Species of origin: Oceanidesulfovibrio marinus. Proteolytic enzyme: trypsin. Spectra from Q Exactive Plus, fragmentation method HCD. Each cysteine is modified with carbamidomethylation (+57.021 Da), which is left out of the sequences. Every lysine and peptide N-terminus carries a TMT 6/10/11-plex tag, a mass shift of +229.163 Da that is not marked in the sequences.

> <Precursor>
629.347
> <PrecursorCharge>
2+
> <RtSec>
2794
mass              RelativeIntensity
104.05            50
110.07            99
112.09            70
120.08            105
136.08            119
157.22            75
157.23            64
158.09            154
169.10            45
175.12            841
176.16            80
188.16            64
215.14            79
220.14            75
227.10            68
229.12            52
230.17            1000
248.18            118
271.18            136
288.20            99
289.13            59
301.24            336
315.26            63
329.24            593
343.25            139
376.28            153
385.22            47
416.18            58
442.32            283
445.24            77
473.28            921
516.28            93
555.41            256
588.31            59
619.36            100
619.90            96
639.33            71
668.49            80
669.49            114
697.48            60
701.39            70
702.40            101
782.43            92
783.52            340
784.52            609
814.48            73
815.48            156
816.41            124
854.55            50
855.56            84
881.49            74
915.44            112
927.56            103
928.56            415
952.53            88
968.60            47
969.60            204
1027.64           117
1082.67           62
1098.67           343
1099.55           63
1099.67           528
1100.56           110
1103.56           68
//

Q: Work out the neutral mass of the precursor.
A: A neutral mass of 1256.679 Da follows from (m/z − 1.00728) × 2.

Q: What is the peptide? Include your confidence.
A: LFEYVAMR, 99%

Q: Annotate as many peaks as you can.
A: tag ion = 230.17, y1 = 175.12, y1-17 = 158.09, b1 = 343.25, Imm-Y = 136.08, y7 = 915.44, Imm-F = 120.08, b3 = 619.36, b4 = 782.43, b6 = 952.53, b5 = 881.49, y5 = 639.33, Imm-R-17 = 112.09, a1 = 315.26, y2-17 = 289.13, Imm-M = 104.05
Another precursor seems to contribute: VLLIDANLR, 2+, precursor 628.40. Ions: y2 = 288.20, b2 = 442.32, y4 = 473.28, b3 = 555.41, y5 = 588.31, b4 = 668.49, y6 = 701.39, b5 = 783.52, y7 = 814.48, b6 = 854.55, y8 = 927.56, b7 = 968.60